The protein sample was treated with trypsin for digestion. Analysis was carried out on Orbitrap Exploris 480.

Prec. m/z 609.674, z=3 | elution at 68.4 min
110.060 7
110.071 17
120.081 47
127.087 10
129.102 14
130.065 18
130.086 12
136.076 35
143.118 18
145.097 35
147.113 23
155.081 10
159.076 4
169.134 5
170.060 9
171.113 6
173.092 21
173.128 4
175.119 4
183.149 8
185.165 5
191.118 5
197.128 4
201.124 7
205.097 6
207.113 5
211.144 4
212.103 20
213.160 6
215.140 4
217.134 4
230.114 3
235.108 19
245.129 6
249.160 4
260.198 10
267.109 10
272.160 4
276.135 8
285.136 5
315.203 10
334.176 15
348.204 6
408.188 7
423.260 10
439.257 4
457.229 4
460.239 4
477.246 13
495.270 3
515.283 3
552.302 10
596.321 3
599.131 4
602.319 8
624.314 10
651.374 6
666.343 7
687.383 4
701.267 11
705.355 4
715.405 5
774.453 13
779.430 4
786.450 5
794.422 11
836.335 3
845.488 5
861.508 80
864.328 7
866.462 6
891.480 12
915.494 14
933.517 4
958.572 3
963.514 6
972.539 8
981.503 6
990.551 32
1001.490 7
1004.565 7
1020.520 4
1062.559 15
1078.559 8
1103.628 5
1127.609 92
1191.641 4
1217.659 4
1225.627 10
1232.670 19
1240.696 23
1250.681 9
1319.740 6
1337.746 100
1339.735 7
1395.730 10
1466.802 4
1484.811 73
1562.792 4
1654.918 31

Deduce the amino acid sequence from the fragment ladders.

The precursor is at m/z 609.674, its charge is 3+, and its neutral mass is 1826.000 Da.

With water plus a proton (19.018) as the starting point, the y ladder from the C-terminus reads:
y1 147.113: +128.095 = K
y2 260.198: +113.085 = L/I
y3 423.260: +163.062 = Y
y4 552.302: +129.042 = E
y5 651.374: +99.072 = V
y7 861.508: +210.134 = a gap, perhaps L/I + P
y8 990.551: +129.043 = E
y9 1127.609: +137.058 = H
y10 1240.696: +113.087 = L/I
y11 1337.746: +97.050 = P
y12 1484.811: +147.065 = F
y14 1654.918: +170.107 = a gap, perhaps A + V, or G + L/I
MH+ minus the last y ion: 172.09 = a gap, perhaps A + T

From a start of one proton (1.007), the b ions read from the N-terminal end:
b2 173.092: +172.085 = a gap, perhaps A + T
b3 230.114: +57.022 = G

The complement of y 1484.811 lies 113.09 from b 230.114: L/I

Reading, N- to C-terminus: <gap 172.085>GLFPLHE<gap 210.134>VEYLK (unresolved stretches are given as masses). I and L are not distinguished.

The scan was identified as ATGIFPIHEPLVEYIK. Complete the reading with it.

172.085: AT, 172.085 by calculation
210.134: PL, 210.137 by calculation
Peptide mass: 1825.998 Da (calculated).

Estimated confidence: 99%
Fragment assignments: 1337.746 (y11), 1127.609 (y9), 861.508 (y7), 1484.811 (y12), 120.081 (F immonium), 136.076 (Y immonium), 145.097 (a2), 990.551 (y8), 1654.918 (y14), 147.113 (y1), 1240.696 (y10), 173.092 (b2), 212.103 (b3-H2O), 143.118 (int. GI-CO), 110.071 (H immonium), 129.102 (y1-H2O), 477.246 (int. PIHE), 130.086 (y1-NH3), 423.260 (y3), 552.302 (y4), 267.109 (int. HE), 155.081 (b2-H2O), 260.198 (y2), 183.149 (int. PI-CO), 602.319 (int. PLVEY), 972.539 (y8-H2O), 348.204 (int. PIH), 651.374 (y5), 171.113 (int. GI), 1319.740 (y11-H2O), 213.160 (int. LV), 245.129 (int. FP), 185.165 (int. LV-CO), 715.405 (int. PLVEYI), 159.076 (int. TG), 272.160 (int. TGI), 1466.802 (y12-H2O), 211.144 (int. PI), 439.257 (int. EPLV), 687.383 (int. PIHEPL), 217.134 (int. FP-CO), 230.114 (b3), 495.270 (int. FPIH)